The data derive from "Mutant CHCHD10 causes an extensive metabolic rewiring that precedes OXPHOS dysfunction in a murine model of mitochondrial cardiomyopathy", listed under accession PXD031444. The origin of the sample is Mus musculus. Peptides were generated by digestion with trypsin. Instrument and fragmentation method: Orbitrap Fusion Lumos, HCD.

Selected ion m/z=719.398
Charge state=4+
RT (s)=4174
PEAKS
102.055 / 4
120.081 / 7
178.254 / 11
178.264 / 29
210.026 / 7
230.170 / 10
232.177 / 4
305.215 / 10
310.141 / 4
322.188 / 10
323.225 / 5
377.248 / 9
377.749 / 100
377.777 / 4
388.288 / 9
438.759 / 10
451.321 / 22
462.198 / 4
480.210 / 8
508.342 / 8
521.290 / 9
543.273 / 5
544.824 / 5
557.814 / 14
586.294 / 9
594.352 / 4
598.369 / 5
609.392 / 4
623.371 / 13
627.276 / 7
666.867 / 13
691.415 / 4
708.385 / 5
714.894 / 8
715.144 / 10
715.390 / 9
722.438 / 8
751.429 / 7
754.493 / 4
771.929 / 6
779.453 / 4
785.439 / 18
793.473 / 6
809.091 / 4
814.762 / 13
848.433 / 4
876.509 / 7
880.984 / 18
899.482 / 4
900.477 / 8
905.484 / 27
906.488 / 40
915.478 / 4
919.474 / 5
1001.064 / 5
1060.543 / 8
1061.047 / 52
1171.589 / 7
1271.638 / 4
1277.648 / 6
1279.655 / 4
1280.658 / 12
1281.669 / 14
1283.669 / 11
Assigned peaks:
m/z 451.32: y1 +K[+304.2071]
m/z 754.49: y3 +FR
m/z 377.75: y3++
m/z 557.81: y7++
m/z 715.39: y10++ +ISD
m/z 771.93: y11++ +I
m/z 785.44: y15+++
m/z 521.29: b2 +[+304.2071]-TD
m/z 598.37: b5++ +LEK[+304.2071]
m/z 666.87: b6++ +D[+21.9819]
m/z 880.98: b10++
m/z 1061.05: b14++
m/z 714.89: prec-H2O++++
m/z 715.14: prec-NH3++++
m/z 102.06: imm E
m/z 120.08: imm F
m/z 305.22: intact tag
ID: [+304.2071]-TDLEK[+304.2071]DIISDTSGDFRK[+304.2071] with a sodium ion in place of a proton (+21.982 Da); the site is not settled
Assignment confidence: about even
Precursor neutral mass: 2873.563 Da